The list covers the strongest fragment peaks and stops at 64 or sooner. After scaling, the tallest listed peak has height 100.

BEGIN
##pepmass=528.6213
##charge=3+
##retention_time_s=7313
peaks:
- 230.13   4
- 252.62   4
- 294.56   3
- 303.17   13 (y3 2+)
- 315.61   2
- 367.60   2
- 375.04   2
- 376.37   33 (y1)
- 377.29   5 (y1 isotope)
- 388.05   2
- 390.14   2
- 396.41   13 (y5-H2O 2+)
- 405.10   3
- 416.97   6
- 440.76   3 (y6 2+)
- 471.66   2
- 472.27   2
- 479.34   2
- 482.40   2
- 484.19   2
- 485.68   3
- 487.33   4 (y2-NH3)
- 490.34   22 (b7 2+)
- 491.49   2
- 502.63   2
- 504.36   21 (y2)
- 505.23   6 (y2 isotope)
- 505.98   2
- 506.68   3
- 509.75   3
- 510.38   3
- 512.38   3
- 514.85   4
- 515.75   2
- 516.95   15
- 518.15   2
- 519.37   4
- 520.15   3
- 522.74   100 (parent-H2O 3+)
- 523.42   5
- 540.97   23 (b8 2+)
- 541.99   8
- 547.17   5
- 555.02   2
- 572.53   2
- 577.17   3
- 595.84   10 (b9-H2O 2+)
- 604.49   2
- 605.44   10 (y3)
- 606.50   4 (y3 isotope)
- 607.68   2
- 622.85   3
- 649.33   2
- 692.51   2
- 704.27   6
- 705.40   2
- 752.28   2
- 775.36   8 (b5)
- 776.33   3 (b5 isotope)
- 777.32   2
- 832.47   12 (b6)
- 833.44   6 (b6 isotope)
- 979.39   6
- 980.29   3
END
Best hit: [TMT6plex]-DMDIAGFTQK[TMT6plex]
Estimated confidence: 0.99
Mods: a TMT 6/10/11-plex tag on the N-terminus and a TMT 6/10/11-plex tag on K10
Elemental formula: C64[13C]8H116N14[15N]2O21S
Calculated monoisotopic mass: 1582.8431 Da
Precursor error: -0.6 ppm
Order not fixed by the main ion series: D1-I4

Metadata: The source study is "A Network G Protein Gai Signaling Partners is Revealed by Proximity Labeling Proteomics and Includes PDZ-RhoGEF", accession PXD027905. Sample origin: Homo sapiens. The peptides result from digestion with trypsin. Setup: Orbitrap Fusion, CID. The fragment scans are low resolution (about ±0.5 m/z).